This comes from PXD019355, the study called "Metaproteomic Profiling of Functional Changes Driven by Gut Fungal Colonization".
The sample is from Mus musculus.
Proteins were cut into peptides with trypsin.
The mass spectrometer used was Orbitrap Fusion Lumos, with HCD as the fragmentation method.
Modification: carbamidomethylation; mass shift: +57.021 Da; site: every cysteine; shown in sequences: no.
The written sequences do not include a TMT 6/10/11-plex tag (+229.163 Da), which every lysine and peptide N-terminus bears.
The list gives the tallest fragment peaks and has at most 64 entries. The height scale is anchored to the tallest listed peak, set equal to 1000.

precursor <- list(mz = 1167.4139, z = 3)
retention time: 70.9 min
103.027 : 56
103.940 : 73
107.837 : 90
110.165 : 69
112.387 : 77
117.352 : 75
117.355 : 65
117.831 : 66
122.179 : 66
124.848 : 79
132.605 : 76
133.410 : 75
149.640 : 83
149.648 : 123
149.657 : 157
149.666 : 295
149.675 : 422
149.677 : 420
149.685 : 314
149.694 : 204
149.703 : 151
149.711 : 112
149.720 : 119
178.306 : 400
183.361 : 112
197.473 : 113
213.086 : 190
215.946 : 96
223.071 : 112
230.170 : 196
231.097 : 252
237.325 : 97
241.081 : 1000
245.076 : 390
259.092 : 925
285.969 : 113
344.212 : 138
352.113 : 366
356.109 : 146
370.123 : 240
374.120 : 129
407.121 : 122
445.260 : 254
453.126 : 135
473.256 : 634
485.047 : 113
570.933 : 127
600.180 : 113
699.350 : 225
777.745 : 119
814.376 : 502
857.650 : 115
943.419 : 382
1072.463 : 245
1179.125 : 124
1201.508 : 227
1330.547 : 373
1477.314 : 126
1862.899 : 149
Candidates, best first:
1. NEPEDEEEEEEEEEEEDDEEEEEDEE (prob. 0.90)
Elemental formula: C133[13C]4H195N28[15N]O78
Calculated mass: 3499.2288 Da
Precursor error: -2.6 ppm
Protein match: High mobility group protein B2 (Hmgb2, P30681)
Residues: 185-210
Organism: Mus musculus
Order taken from the database: P3-E4, E10-E26
Matched peaks:
y2-H2O	259.092
b2	473.256
b5	814.376
b6	943.419
b9	1330.547
a2	445.260
b7	1072.463
b8	1201.508
b4	699.350
whole tag	230.170
b1	344.212
y3-H2O	374.120